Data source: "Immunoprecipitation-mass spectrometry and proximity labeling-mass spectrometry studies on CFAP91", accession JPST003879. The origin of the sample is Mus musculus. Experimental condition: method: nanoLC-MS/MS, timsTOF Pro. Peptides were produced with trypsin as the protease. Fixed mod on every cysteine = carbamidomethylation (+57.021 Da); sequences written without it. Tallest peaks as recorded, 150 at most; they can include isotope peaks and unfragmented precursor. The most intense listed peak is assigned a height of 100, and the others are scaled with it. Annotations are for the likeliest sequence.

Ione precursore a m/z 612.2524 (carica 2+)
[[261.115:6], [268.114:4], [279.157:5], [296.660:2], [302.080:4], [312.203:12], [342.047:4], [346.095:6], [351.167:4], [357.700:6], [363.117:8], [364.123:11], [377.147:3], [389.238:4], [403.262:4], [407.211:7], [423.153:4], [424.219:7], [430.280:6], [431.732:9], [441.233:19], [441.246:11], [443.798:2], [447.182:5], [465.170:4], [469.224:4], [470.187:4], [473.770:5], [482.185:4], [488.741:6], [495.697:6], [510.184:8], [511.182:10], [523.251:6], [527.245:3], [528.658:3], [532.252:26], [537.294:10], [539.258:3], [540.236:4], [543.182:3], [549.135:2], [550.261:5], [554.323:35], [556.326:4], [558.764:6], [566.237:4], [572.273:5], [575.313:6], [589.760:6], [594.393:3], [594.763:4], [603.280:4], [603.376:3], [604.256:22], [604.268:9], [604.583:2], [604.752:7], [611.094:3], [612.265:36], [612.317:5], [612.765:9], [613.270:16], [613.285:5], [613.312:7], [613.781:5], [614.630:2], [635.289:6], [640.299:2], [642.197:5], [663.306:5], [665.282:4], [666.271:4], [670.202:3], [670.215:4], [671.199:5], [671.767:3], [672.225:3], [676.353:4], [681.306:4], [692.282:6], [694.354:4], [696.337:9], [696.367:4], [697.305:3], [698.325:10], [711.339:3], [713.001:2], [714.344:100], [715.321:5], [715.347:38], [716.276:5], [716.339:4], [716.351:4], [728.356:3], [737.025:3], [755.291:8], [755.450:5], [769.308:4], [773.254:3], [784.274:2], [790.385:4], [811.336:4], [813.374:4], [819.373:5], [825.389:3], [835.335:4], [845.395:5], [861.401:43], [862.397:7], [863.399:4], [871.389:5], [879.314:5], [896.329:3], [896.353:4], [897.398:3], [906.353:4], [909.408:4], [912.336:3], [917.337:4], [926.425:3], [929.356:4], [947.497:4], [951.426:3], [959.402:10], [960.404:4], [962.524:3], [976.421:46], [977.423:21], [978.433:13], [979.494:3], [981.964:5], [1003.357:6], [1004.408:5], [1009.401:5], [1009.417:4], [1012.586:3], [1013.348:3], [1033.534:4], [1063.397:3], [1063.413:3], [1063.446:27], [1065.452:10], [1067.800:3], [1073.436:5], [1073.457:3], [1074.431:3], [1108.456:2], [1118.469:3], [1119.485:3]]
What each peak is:
* 714.344 = y5
* 976.421 = y7
* 861.401 = y6
* 715.347 = y5 M+1
* 1063.446 = y8
* 977.423 = y7 M+1
* 978.433 = y7 M+2
* 959.402 = y7-NH3
* 696.337 = y5-H2O
* 862.397 = y6 M+1
* 642.197 = a5
* 863.399 = y6 M+2
* 716.351 = y5 M+2
* 960.404 = y7-NH3 M+1
* 912.336 = b7
* 670.202 = b5
* 697.305 = y5-NH3
Suggested sequence: CSDFCIEHR
Confidence: 95%
Mods: only the fixed ones; Molecular formula: C49H74N16O17S2; Monoisotopic mass: 1222.4859 Da; Explained intensity: 31%; Neutral mass: 1222.490 Da